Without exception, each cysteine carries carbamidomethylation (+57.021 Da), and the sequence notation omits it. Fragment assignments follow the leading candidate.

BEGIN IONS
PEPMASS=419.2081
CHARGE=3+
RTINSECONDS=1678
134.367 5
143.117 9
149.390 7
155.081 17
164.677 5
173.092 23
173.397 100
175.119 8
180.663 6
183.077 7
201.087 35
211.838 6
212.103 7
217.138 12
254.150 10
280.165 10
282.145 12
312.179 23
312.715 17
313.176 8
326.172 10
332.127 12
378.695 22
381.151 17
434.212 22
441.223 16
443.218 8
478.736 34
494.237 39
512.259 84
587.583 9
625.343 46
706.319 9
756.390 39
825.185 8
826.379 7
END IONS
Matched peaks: y(1) +R 175.119, y(2) +H 312.179, y(3) +E 441.223, y(4) +A 512.259, y(5) +I 625.343, y(5)++ 313.176, y(6) +M 756.390, y(6)++ 378.695, y(7)++ +E 443.218, y(8)++ +A 478.736, b(2) +EA 201.087, y(7)-H2O++ 434.212, b(2)-H2O 183.077, b(3)-H2O 282.145, a(2) 173.092, internal AEM 332.127
Suggested sequence: EAVAEMIAEHR 99%
Modifications: none | Molecular formula: C52H86N16O18S | Intensity explained: 56% | Cleavages seen: 9 of 10 | Protein match: Hemerythrin HHE cation binding domain protein (FEAC_20940, A0A0D8FV30) | Location: 78-88

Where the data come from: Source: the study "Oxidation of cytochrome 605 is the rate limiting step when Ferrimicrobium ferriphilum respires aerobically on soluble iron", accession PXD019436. The sample originates from Ferrimicrobium acidiphilum DSM 19497. Sample details: run type: fraction series; strain: DSM 19497; material: cells; fraction: basic reverse phase fraction 04. For digestion, trypsin was used. Peptides were fragmented with HCD and the spectra were recorded on Orbitrap Fusion.